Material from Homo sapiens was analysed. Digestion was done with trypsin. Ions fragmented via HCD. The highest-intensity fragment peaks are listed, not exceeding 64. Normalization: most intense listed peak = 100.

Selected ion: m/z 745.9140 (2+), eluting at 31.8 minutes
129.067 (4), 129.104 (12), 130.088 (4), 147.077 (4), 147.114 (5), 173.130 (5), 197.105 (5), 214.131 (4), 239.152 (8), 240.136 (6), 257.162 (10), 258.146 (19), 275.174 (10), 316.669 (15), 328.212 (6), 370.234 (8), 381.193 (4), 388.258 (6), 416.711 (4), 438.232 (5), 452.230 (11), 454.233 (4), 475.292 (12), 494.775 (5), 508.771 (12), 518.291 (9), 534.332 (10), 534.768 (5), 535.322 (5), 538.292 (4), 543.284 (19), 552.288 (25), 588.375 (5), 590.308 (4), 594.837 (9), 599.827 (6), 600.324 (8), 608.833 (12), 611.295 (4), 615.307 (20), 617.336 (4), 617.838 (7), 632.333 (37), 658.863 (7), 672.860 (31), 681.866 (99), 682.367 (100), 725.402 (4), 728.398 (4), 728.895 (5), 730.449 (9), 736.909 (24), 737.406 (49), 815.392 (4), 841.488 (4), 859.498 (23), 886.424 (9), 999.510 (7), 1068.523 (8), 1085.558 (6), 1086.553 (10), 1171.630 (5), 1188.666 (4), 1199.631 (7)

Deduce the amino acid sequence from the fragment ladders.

Since the precursor at m/z 745.9140 has charge 2+, its neutral mass is 1489.813 Da.

The y series is read from the C-terminus and starts from water plus a proton (19.018):
y1 147.114: +128.096 = K
y2 275.174: +128.060 = Q
y3 388.258: +113.084 = L/I
y4 475.292: +87.034 = S
y5 588.375: +113.083 = L/I
y7 730.449: +142.074 = a mass that would fit A + A
y8 859.498: +129.049 = E
Last y ion to whole peptide (MH+): 631.32 = an open gap

The b-ion series, read from the N-terminus, with a start of 1.007 (one proton):
b2 214.131: +213.124 = a gap that fits G + R, or N + V (order open)
b3 370.234: +156.103 = R
b5 632.333: +262.099 = a gap that fits D + F, or M + M (order open)

Result: <213.124>R<262.099>E<142.074>LSLQK, incomplete where a mass is shown. Leu and Ile weigh the same, so both are written L.

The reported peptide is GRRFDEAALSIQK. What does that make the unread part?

213.124 = GR (calculated 213.123)
262.099 = FD (calculated 262.095)
142.074 = AA (calculated 142.074)
Whole peptide: calculated 1489.800 Da, measured 1489.813.

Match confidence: 99%
Peaks accounted for: 129.104 y1-H2O, 130.088 y1-NH3, 147.114 y1, 197.105 b2-NH3, 214.131 b2, 257.162 y2-H2O, 258.146 y2-NH3, 275.174 y2, 370.234 b3, 381.193 b6^2+, 388.258 y3, 416.711 b7^2+, 452.230 b8^2+, 475.292 y4, 508.771 b9^2+, 543.284 b10-H2O^2+, 552.288 b10^2+, 588.375 y5, 599.827 b11-H2O^2+, 600.324 b11-H2O^2+ isotope, 608.833 b11^2+, 615.307 b5-NH3, 632.333 b5, 672.860 b12^2+, 730.449 y7, 736.909 precursor-H2O^2+, 737.406 precursor-NH3^2+, 815.392 b7-NH3, 841.488 y8-H2O, 859.498 y8, 886.424 b8-NH3, 999.510 b9-NH3, 1085.558 b10-H2O, 1086.553 b10-NH3, 1199.631 b11-NH3